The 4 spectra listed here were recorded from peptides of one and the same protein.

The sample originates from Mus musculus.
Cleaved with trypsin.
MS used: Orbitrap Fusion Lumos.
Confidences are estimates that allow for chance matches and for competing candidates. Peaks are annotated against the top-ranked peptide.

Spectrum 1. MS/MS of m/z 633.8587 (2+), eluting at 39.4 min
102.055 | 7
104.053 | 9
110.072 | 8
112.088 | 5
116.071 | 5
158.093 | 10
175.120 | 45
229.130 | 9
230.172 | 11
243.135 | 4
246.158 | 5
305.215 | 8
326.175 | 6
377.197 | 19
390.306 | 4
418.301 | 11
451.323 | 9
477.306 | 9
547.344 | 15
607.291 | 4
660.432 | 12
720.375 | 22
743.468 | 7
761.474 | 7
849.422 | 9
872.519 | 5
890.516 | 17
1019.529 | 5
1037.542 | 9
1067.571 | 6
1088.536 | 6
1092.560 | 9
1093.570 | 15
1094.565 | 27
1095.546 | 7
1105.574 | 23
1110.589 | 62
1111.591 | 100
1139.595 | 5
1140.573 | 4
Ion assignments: 175.120 -> y(1), 246.158 -> y(2), 377.197 -> y(3), 607.291 -> y(5), 720.375 -> y(6), 849.422 -> y(7), 418.301 -> b(1), 547.344 -> b(2), 660.432 -> b(3), 761.474 -> b(4), 890.516 -> b(5), 158.093 -> y(1)-NH3, 229.130 -> y(2)-NH3, 743.468 -> b(4)-H2O, 872.519 -> b(5)-H2O, 390.306 -> a(1), 102.055 -> immonium E, 104.053 -> immonium M, 112.088 -> immonium R-NH3, 305.215 -> tag ion
Call: [+304.2071]-LELTEMAR [99%]

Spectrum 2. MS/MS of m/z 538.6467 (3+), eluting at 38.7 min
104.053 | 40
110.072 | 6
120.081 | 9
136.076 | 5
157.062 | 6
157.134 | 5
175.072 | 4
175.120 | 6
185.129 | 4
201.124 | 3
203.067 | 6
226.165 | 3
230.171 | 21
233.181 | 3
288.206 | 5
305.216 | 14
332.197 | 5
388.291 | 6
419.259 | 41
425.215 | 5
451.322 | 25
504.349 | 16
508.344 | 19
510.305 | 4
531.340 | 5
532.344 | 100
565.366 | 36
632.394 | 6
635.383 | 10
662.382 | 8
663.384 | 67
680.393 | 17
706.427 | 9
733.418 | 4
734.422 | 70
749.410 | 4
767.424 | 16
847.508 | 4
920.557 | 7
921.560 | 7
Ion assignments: 451.322 -> y(1), 226.165 -> y(1)++, 508.344 -> y(2), 565.366 -> y(3), 680.393 -> y(4), 767.424 -> y(5), 419.259 -> b(1), 532.344 -> b(2), 663.384 -> b(3), 734.422 -> b(4), 847.508 -> b(5), 662.382 -> y(4)-H2O, 749.410 -> y(5)-H2O, 504.349 -> a(2), 635.383 -> a(3), 706.427 -> a(4), 157.134 -> int. AL-CO, 175.072 -> int. SD-CO, 185.129 -> int. AL, 201.124 -> int. LS, 203.067 -> int. SD, 104.053 -> immonium M, 305.216 -> tag ion
Call: [+304.2071]-NIMALSDGGK[+304.2071] [99%]

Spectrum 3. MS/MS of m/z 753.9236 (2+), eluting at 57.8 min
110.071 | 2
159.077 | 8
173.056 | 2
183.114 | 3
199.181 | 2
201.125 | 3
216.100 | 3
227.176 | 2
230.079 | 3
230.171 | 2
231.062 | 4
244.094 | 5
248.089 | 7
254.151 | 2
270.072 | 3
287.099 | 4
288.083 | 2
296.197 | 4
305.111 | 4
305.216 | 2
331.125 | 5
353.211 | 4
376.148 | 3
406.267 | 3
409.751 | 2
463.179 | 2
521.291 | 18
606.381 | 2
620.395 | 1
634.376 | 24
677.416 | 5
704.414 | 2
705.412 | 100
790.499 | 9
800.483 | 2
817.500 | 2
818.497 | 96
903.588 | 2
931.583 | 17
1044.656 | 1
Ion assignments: 248.089 -> y(2), 305.111 -> y(3), 376.148 -> y(4), 463.179 -> y(5), 406.267 -> b(1), 521.291 -> b(2), 634.376 -> b(3), 705.412 -> b(4), 818.497 -> b(5), 931.583 -> b(6), 230.079 -> y(2)-H2O, 231.062 -> y(2)-NH3, 287.099 -> y(3)-H2O, 288.083 -> y(3)-NH3, 800.483 -> b(5)-H2O, 606.381 -> a(3), 677.416 -> a(4), 790.499 -> a(5), 903.588 -> a(6), 159.077 -> int. SA, 173.056 -> int. GD, 183.114 -> int. LS-H2O, 199.181 -> int. LI-CO, 201.125 -> int. LS, 216.100 -> int. SAG, 227.176 -> int. LI, 244.094 -> int. AGD, 331.125 -> int. SAGD, 305.216 -> tag ion
Call: [+304.2071]-TDLALILSAGDN [99%]

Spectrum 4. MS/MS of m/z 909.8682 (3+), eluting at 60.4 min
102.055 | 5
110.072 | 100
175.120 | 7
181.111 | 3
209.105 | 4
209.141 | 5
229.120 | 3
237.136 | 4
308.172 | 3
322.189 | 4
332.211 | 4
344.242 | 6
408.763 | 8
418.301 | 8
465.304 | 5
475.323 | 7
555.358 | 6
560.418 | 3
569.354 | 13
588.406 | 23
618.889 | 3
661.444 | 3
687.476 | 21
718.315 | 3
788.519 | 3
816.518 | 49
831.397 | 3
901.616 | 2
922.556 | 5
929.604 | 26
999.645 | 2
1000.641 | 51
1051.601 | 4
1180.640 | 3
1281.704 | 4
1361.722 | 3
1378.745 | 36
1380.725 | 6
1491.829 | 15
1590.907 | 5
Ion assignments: 175.120 -> y(1), 322.189 -> y(2), 661.444 -> y(5), 922.556 -> y(7), 1051.601 -> y(8), 1180.640 -> y(9), 1378.745 -> y(11), 1491.829 -> y(12), 1590.907 -> y(13), 418.301 -> b(1), 475.323 -> b(2), 588.406 -> b(3), 687.476 -> b(4), 816.518 -> b(5), 929.604 -> b(6), 1000.641 -> b(7), 569.354 -> b(8)++, 618.889 -> b(9)++, 1361.722 -> y(11)-NH3, 901.616 -> a(6), 181.111 -> int. AH-CO, 209.105 -> int. AH, 209.141 -> int. HV-CO, 229.120 -> int. VE, 237.136 -> int. HV, 308.172 -> int. AHV, 102.055 -> immonium E, 110.072 -> immonium H
Call: [+304.2071]-IGIVELAHVLPTEENFLLLFR [99%]

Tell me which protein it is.
Calbindin (Calb1, P12658).

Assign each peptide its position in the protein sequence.
IGIVELAHVLPTEENFLLLFR (73-93), LELTEMAR (162-169), NIMALSDGGK (237-246), TDLALILSAGDN (250-261).

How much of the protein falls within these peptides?
Out of 261 residues, 51; that is 20%.